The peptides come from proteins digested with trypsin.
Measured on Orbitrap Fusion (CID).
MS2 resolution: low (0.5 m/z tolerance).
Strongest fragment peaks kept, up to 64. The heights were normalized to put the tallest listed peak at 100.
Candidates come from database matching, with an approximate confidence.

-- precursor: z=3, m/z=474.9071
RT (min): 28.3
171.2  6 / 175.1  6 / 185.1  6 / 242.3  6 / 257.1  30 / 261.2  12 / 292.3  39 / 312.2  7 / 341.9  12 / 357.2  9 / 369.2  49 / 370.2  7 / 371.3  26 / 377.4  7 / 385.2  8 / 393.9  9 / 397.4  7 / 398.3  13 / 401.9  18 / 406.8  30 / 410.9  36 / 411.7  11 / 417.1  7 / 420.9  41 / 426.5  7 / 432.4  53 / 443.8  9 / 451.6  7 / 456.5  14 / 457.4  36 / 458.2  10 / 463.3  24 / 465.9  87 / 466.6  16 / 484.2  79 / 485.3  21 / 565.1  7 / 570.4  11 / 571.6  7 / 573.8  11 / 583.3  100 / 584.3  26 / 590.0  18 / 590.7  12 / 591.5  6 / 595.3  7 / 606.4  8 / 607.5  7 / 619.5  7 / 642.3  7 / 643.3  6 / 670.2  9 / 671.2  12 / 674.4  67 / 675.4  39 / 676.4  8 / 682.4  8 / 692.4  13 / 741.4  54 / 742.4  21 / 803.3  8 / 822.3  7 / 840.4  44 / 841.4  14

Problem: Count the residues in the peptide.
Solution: 13 residues in total.

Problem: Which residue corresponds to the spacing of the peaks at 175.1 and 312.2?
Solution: The two peaks differ by 137.1; this matches histidine (H), residue mass 137.1.

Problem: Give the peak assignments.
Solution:
ion	m/z
y1	175.1
y2	312.2
y3	369.2
y3^2	185.1
y4	484.2
y5	583.3
y5^2	292.3
y6	682.4
y6^2	341.9
y7^2	377.4
y11^3	432.4
b6	670.2
b7	741.4
b7^2	371.3
b8	840.4
b8^2	420.9
y10-H2O^2	570.4
y3+i	370.2
y4+i	485.3
y5+i	584.3
b7+i	742.4
b8+i	841.4

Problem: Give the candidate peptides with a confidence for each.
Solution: AGHQFEAVVDGHR
Conf.: 99%

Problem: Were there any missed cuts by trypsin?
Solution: Count: 0.

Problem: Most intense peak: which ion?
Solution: The peak at m/z 583.3 is assigned to y5, which represents the last 5 residues (VDGHR), charge 1+.

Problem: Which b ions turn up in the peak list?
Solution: b6, b7 and b8.